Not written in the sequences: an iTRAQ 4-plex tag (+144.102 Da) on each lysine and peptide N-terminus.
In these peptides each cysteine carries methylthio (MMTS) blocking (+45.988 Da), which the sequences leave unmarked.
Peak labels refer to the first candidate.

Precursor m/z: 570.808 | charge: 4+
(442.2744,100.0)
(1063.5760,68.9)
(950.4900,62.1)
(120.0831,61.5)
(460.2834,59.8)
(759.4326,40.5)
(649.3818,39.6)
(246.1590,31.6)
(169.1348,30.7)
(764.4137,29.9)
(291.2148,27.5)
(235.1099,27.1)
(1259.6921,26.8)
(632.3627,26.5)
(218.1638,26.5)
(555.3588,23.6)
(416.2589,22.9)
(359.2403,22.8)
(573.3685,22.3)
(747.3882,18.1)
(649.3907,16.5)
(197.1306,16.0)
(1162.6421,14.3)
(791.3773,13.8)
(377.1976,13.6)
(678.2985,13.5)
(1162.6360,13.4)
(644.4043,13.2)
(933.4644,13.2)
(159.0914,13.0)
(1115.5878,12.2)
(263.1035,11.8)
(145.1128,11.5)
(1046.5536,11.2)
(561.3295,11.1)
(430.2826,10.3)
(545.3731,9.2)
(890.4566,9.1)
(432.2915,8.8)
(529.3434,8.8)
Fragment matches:
ion	m/z
y1	291.2148
y4	649.3907
y5	764.4137
y6	950.4900
y7	1063.5760
y8	1162.6421
y9	1259.6921
b1	246.1590
b2	359.2403
b3	460.2834
b4	573.3685
b5	644.4043
b6	759.4326
y2-17	430.2826
y3-17	561.3295
y4-17	632.3627
y5-17	747.3882
y6-17	933.4644
y7-17	1046.5536
b3-18	442.2744
b4-18	555.3588
a1	218.1638
a3	432.2915
a4	545.3731
immonium F	120.0831
immonium W	159.0914
Top hit: TLTIADFDPVLWDAMRK
Conf.: high, 99%
Other candidates: none
Monoisotopic mass: 2279.2228 Da; Bond coverage: 13 of 16; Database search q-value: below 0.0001; Precursor neutral mass: 2279.203 Da; Order not fixed by the main ion series: F7-D8, A14-R16

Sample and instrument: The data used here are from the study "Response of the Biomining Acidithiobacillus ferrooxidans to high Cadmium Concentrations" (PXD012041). Organism: Acidithiobacillus ferrooxidans ATCC 53993. The study asks how the biomining acidophile Acidithiobacillus ferrooxidans ATCC 53993 copes with high cadmium concentrations. Cells grown without cadmium, cells adapted to 100 mM CdSO4 and cells given a 60 min shock in 75 mM CdSO4 were compared by iTRAQ 4-plex quantitative proteomics. The three labelled samples were pooled into one mix, which was injected three times as technical replicates. Cells washed, sonicated; proteins precipitated, reduced (TCEP), alkylated (MMTS), trypsin-digested, iTRAQ 4-plex labelled (114 control, 115 adapted 100 mM CdSO4, 116 75 mM CdSO4 shock), pooled; nanoLC C18 250 min gradient, TripleTOF 5600 IDA. Sample conditions: strain: ATCC 53993; material: cells; itraq mix: control (114), adapted to 100 mM CdSO4 (115), 60 min shock in 75 mM CdSO4 (116). Digestion protease: trypsin. The data come from TripleTOF 5600.